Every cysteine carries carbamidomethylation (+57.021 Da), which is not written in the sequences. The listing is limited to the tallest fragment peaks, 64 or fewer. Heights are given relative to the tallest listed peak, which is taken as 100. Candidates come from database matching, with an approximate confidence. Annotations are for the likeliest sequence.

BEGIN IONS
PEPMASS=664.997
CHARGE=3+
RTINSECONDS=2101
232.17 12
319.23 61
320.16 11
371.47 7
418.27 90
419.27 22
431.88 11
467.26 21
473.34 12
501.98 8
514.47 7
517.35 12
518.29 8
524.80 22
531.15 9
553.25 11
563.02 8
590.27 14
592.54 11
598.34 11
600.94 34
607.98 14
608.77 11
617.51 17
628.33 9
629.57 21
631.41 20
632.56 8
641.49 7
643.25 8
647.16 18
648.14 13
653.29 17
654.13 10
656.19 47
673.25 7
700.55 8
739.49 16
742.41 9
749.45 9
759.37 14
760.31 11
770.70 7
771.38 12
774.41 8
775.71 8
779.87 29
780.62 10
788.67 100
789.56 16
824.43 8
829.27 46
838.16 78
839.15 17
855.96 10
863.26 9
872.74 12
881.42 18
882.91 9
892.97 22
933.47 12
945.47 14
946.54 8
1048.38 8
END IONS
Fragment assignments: y2 232.17; y3 319.23; y4 418.27; y5 517.35; y6 631.41; y7 759.37; y9 945.47; y9 2+ 473.34; b6 590.27; b9 2+ 431.88; b10 933.47; b10 2+ 467.26; b11 1048.38; b11 2+ 524.80; b12 2+ 553.25; b16 2+ 788.67; b17 2+ 838.16; y7-NH3 742.41; b18 2+ or y18-H2O 2+ 881.42; y4 M+1 419.27; y6 M+1 632.56; y9 M+1 946.54
Proposed peptide: RGTAGFSANADGEQNVVSGR (99%)
Formula: C80H129N29O31
Bonds covered: 11 of 19
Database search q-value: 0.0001
Observed mass: 1991.969 Da

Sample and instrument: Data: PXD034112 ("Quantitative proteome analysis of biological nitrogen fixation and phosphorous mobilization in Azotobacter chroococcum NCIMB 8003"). The digest was prepared with trypsin. Spectra from Orbitrap Fusion, fragmentation method CID. Fragment tolerance: 0.5 m/z.